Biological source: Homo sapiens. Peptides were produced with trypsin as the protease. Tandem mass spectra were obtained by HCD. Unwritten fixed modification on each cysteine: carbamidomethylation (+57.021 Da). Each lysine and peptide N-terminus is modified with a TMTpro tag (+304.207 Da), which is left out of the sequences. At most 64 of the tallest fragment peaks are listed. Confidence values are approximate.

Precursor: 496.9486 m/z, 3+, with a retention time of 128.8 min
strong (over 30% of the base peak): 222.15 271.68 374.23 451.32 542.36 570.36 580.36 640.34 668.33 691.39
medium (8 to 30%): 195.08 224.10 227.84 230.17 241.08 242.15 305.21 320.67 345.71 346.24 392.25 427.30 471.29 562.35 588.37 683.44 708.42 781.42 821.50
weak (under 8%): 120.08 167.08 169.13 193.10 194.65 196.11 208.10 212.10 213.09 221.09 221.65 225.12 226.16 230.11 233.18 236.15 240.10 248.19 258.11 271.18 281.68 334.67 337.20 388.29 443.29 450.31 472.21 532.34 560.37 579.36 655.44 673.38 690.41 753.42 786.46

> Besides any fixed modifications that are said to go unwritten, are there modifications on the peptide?
Yes, the peptide bears phosphorylation on S1.

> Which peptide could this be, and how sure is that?
S[Phospho]PVLQEK
How sure: 99%

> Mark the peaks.
226.16 = y1^2; 230.11 = QE-28 internal; 240.10 = QE-18 internal; 242.15 = LQ internal; 258.11 = QE internal; 281.68 = y2-18^2; 305.21 = cleaved tag; 345.71 = y3-18^2; 451.32 = y1; 471.29 = b2-98; 472.21 = b1; 562.35 = y2-18; 570.36 = b3-98; 580.36 = y2; 640.34 = a3; 668.33 = b3; 683.44 = b4-98; 690.41 = y3-18; 691.39 = y3-17; 708.42 = y3; 753.42 = a4; 781.42 = b4; 821.50 = y4